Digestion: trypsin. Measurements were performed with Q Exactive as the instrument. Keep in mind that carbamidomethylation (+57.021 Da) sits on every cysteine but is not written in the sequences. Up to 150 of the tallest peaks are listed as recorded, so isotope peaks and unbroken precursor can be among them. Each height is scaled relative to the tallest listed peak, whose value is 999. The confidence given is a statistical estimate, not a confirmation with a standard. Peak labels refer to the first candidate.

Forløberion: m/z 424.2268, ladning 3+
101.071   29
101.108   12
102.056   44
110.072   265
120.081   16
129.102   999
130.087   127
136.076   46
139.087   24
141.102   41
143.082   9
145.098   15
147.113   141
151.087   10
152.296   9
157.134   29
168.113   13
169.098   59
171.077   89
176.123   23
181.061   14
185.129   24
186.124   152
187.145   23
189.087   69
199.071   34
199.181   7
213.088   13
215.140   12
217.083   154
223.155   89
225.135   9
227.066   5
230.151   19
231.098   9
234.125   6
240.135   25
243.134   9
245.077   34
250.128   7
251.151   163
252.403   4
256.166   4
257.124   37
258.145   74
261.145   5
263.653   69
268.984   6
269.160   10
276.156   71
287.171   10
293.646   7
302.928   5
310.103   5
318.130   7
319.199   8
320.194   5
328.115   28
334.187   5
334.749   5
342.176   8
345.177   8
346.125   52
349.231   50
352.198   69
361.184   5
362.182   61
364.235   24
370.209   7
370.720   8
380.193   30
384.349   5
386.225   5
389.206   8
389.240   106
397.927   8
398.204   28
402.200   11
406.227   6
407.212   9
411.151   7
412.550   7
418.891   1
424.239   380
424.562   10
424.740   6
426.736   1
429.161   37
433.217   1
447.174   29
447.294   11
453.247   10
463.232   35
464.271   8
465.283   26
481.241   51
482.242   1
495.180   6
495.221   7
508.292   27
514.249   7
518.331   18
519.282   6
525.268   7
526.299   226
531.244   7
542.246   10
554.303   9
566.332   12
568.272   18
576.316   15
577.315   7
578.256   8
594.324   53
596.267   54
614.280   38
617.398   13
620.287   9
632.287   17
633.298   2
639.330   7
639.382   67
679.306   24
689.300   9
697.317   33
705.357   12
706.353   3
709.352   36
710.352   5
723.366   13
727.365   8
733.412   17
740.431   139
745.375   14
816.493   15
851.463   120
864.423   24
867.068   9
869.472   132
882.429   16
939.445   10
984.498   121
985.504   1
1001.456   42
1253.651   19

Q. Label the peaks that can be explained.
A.
y1: 147.113
y2: 276.156
y3: 389.240
y4: 526.299
y4++: 263.653
y5: 639.382
y5++: 320.194
y6: 740.431
y6++: 370.720
y7: 869.472
y8: 984.498
b2: 186.124
b3: 287.171
b4: 402.200
b5: 531.244
b6: 632.287
b7: 745.375
b8: 882.429
y1-H2O: 129.102
y1-NH3: 130.087
y2-H2O: 258.145
y4-H2O: 508.292
y7-H2O: 851.463
b2-H2O: 168.113
b2-NH3: 169.098
b3-H2O: 269.160
b6-H2O: 614.280
b7-H2O: 727.365
b8-H2O: 864.423
internal TI-CO: 187.145
internal TD-CO: 189.087
internal TD-H2O: 199.071
internal ET-H2O: 213.088
internal TI: 215.140
internal TD: 217.083
internal IH-CO: 223.155
internal DE-H2O: 227.066
internal KT: 230.151
internal ET: 231.098
internal IE: 243.134
internal DE: 245.077
internal IH: 251.151
internal TDE-H2O: 328.115
internal TIH-H2O: 334.187
internal KTD: 345.177
internal TDE: 346.125
internal TIH: 352.198
internal HIE-H2O: 362.182
internal IHI: 364.235
internal HIE: 380.193
internal TDET: 447.174
internal TIHI: 465.283
internal ETIH: 481.241
K immonium: 101.108
E immonium: 102.056
H immonium: 110.072
internal ETIH M+1: 482.242
y8 M+1: 985.504

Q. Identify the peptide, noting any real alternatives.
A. GKTDETIHIEK (confidence 99%)
Likely interfering peptide: LAAAQAQVAATKK [z=3] - b2 185.129, b3 256.166, y4 447.294, y5 518.331, y6 617.398, y8 816.493